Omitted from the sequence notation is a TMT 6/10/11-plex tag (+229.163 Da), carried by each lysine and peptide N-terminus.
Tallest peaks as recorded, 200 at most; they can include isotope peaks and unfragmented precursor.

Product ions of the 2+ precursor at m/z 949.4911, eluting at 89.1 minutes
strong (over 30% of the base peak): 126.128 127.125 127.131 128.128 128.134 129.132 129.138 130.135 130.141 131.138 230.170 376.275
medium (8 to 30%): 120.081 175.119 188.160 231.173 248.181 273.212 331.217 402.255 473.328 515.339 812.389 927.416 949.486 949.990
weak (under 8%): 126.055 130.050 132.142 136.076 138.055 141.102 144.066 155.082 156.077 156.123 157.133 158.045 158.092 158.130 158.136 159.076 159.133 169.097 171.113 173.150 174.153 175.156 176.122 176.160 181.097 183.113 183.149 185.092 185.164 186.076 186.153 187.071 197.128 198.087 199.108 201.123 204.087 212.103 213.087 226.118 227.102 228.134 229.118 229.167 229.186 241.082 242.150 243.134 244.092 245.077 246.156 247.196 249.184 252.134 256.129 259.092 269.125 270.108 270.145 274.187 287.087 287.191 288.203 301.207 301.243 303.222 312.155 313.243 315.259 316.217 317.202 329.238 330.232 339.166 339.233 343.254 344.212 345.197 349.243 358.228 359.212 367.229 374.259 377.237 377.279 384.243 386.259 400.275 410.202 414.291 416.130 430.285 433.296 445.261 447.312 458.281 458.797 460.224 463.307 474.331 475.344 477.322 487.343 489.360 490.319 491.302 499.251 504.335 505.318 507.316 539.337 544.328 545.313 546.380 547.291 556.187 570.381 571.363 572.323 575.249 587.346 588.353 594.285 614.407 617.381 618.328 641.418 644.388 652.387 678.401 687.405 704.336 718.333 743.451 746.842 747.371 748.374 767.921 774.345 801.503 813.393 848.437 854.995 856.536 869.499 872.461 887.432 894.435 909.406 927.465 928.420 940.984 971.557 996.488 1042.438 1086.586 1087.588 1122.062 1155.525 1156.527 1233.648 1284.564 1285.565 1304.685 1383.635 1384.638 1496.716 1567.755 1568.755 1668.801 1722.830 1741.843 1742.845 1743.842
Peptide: TALVELDDFASGTSSR - 0.99
Mods: only the fixed ones; Elemental formula: C78[13C]4H133N20[15N]O30; Intensity explained: 67%; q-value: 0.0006; Source protein: Glycerol-3-phosphate dehydrogenase (Gpo1, Q7K569); Position in protein: 89-104; Protein's organism: Drosophila melanogaster; Precursor neutral mass: 1896.968 Da; Order taken from the database: S11-S15
Annotated peaks: 230.170: intact tag | 127.131: tag reporter | 128.134: tag reporter | 129.132: tag reporter | 129.138: tag reporter | 128.128: tag reporter | 127.125: tag reporter | 126.128: tag reporter | 131.138: tag reporter | 130.135: tag reporter | 130.141: tag reporter | 175.119: y1 | 949.486: precursor++ | 949.990: precursor++ iso1 | 812.389: y8 | 515.339: b3 | 331.217: b1 | 402.255: b2 | 120.081: Imm-F | 231.173: intact tag iso1 | 927.416: y9 | 614.407: b4 | 1086.586: b8 | 743.451: b5 | 1383.635: y13 | 303.222: a1 | 1155.525: y11 | 374.259: a2 | 813.393: y8 iso1 | 158.092: y1-NH3 | 1284.564: y12 | 1285.565: y12 iso1 | 971.557: b7 | 1087.588: b8 iso1 | 928.420: y9 iso1 | 1567.755: y15 | 1042.438: y10 | 1496.716: y14 | 1156.527: y11 iso1 | 487.343: a3 | 856.536: b6 | 132.142: tag reporter iso1 | 1568.755: y15 iso1 | 594.285: y6 | 909.406: y9-H2O | 1304.685: b10 | 1384.638: y13 iso1 | 1233.648: b9 | 384.243: b2-H2O | 176.122: y1 iso1

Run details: The sample was obtained from Drosophila melanogaster. The sample: run type: fraction series; strain: w1118; material: thorax (skeletal muscle), male; mixed conditions: age 1 week and 8 weeks; fraction: 13. Enzyme: trypsin. Mass spectrometer Orbitrap Fusion, fragmentation HCD.